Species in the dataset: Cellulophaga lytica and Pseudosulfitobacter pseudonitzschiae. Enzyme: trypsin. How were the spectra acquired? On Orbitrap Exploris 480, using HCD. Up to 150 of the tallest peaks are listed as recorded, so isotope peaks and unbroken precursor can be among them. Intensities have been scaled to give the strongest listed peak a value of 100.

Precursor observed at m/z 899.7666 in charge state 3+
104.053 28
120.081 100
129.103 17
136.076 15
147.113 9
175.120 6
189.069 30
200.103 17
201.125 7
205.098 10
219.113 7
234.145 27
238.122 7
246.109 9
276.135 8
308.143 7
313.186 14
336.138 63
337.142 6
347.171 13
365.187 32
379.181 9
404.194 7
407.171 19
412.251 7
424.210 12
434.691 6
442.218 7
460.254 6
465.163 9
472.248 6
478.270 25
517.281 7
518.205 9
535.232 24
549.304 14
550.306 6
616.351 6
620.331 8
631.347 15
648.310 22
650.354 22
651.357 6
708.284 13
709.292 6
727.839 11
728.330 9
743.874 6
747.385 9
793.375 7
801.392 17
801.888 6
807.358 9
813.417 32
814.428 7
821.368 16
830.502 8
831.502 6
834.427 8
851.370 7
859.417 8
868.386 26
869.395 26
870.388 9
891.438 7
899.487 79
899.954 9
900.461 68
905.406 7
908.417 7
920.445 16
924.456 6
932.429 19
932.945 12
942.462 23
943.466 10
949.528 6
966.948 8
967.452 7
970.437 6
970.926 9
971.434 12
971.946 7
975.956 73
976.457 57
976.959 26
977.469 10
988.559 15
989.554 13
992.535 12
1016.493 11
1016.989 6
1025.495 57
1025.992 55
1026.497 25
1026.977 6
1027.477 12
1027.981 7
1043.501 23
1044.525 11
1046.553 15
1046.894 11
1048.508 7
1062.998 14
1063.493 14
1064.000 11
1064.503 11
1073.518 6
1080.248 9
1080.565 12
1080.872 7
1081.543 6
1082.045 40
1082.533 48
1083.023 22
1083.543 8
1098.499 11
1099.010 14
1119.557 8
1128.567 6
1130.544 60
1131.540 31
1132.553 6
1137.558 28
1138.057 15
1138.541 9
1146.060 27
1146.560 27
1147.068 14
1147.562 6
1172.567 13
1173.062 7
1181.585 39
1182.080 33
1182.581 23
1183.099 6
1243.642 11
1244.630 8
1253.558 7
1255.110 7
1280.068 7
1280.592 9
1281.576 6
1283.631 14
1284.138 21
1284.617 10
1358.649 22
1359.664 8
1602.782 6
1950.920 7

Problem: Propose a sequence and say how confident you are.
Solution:
  MGFAQLVSFDDKDISTEYTALMSK (prob. 99%)

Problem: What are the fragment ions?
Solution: 104.053 (Imm-M), 120.081 (Imm-F), 129.103 (y1-18), 136.076 (Imm-Y), 147.113 (y1), 189.069 (b2), 200.103 (internal AQ), 201.125 (internal IS), 205.098 (internal GF), 219.113 (internal FA), 234.145 (y2), 276.135 (internal GFA), 308.143 (a3), 313.186 (internal AQL), 336.138 (b3), 337.142 (b3 iso1), 347.171 (y3-18), 365.187 (y3), 379.181 (a4), 404.194 (internal GFAQ), 407.171 (b4), 460.254 (y4-18), 465.163 (internal SFDD), 478.270 (y4), 518.205 (b5-17), 535.232 (b5), 549.304 (y5), 550.306 (y5 iso1), 648.310 (b6), 650.354 (y6), 651.357 (y6 iso1), 727.839 (b13^2+), 743.874 (y13^2+), 747.385 (b7), 801.392 (y14^2+), 801.888 (y14^2+ iso1), 813.417 (y7), 834.427 (b8), 924.456 (y8-18), 932.429 (y16^2+), 942.462 (y8), 943.466 (y8 iso1), 966.948 (y17-18^2+), 967.452 (y17-18^2+ iso1), 975.956 (y17^2+), 976.457 (y17^2+ iso1), 976.959 (y17^2+ iso2), 977.469 (y17^2+ iso3), 1016.493 (y18-18^2+), 1016.989 (y18-18^2+ iso1), 1025.495 (y18^2+), 1025.992 (y18^2+ iso1), 1026.497 (y18^2+ iso2), 1043.501 (y9), 1073.518 (y19-17^2+), 1082.045 (y19^2+), 1130.544 (y10), 1131.540 (y10 iso1), 1132.553 (y10 iso2), 1137.558 (y20-17^2+), 1138.057 (y20-17^2+ iso1), 1146.060 (y20^2+), 1146.560 (y20^2+ iso1), 1147.068 (y20^2+ iso2), 1147.562 (y20^2+ iso3), 1172.567 (y21-18^2+), 1173.062 (y21-18^2+ iso1), 1181.585 (y21^2+), 1182.080 (y21^2+ iso1), 1182.581 (y21^2+ iso2), 1243.642 (y11), 1255.110 (y22^2+), 1283.631 (y23^2+), 1284.138 (y23^2+ iso1), 1358.649 (y12), 1950.920 (y17)

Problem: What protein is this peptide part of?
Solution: 4-hydroxyphenylpyruvate dioxygenase (Celly_1077, F0REV1, Cellulophaga lytica), residues 207 to 230.

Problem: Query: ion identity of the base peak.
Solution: The signal at m/z 120.081 is annotated Imm-F: the immonium ion of phenylalanine.